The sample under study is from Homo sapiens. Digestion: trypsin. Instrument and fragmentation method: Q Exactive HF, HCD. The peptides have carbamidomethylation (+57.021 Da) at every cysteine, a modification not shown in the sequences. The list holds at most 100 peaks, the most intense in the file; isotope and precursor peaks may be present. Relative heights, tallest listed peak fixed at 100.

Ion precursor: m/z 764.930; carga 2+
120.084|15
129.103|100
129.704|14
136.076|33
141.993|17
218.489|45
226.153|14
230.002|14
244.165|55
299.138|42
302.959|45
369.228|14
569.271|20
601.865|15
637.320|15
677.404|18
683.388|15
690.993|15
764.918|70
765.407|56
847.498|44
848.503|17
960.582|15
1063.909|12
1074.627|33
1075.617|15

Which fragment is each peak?
244.17 = y2, 677.40 = y6, 847.50 = y8, 960.58 = y9, 1074.63 = y10, 601.87 = y11²⁺, 683.39 = y12²⁺, 569.27 = b4, 129.10 = y1-H2O, 226.15 = y2-H2O, 299.14 = a2, 120.08 = immonium F, 136.08 = immonium Y, 848.50 = y8 isotope

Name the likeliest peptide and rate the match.
YYKNIGLGFKTPK [confident]

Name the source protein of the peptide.
Small ribosomal subunit protein uS17 (RPS11, P62280), residues 36 to 48.

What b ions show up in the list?
b4.

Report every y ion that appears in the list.
y2, y6, y8, y9, y10, y11 and y12.

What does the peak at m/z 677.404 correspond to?
Ion y6 is the peak at m/z 677.404: the last 6 residues (GFKTPK), charge 1+.